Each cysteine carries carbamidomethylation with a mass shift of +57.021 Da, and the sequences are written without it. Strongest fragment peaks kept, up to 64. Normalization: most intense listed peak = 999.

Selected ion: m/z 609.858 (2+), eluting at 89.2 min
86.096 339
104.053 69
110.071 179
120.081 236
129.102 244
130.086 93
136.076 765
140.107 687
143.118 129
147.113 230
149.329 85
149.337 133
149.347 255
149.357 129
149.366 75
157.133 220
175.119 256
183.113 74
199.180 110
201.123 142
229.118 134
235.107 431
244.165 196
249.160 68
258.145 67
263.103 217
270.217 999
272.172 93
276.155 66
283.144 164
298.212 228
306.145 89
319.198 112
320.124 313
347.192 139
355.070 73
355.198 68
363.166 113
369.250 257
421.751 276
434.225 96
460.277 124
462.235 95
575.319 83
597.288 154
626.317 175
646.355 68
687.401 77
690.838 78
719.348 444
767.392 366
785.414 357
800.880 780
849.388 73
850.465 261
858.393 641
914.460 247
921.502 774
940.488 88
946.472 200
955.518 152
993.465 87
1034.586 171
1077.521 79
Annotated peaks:
  147.113 y1
  276.155 y2
  347.192 y3
  460.277 y4
  687.401 y6
  850.465 y7
  921.502 y8
  1034.586 y9
  298.212 b2
  369.250 b3
  129.102 y1-H2O
  130.086 y1-NH3
  258.145 y2-H2O
  157.133 a1
  270.217 a2
  363.166 int(AYQ)
  462.235 int(AYQV)
  86.096 Imm-L/I
  136.076 Imm-Y
Proposed peptide: K[Propionyl]LAYQVLAEK
Certainty: 90%
Modified residues: propionylation on K1; Elemental formula: C57H95N13O16; Species: Homo sapiens; Residues the ladder does not order: Q5-V6

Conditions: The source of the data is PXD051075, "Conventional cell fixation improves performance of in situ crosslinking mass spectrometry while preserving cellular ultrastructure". The study's record names Escherichia coli and Homo sapiens. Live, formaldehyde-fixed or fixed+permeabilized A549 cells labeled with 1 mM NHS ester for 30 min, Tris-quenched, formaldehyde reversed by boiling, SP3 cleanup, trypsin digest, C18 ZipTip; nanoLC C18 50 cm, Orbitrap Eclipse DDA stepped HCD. The sample: strain: A549; material: cells; treatment: 4% formaldehyde fixation; dose: 1 mM labeling reagent; time: 30 min labeling; medium: Ham's F-12K with 10% FBS. Enzyme used for proteolysis: trypsin. Measured on Orbitrap Eclipse (HCD).